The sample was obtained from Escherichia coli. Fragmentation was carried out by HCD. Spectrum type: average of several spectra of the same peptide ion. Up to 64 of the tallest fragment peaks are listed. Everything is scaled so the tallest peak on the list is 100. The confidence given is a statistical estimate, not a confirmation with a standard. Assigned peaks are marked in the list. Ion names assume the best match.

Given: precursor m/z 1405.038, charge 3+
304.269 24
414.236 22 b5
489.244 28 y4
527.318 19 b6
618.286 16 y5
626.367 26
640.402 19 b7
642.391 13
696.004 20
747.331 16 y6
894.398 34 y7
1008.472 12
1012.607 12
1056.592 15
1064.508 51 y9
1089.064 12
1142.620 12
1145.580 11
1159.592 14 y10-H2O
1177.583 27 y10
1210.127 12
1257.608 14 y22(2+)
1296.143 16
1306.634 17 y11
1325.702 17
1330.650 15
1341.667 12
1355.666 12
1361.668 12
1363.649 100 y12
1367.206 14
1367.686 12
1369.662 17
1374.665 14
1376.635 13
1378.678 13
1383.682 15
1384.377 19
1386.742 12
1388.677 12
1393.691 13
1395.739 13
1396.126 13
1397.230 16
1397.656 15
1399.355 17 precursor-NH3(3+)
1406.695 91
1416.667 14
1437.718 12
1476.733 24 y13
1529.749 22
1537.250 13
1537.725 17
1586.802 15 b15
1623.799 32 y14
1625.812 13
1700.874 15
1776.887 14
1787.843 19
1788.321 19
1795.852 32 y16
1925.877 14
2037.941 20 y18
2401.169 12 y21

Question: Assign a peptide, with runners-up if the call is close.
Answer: GSVAVLIKDEEGKEMILSYLNQGDFIGELGLFEEGQER (0.99)

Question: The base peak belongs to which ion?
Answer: Ion: y12. m/z: 1363.649. Corresponds to the last 12 residues (GELGLFEEGQER), charge 1+.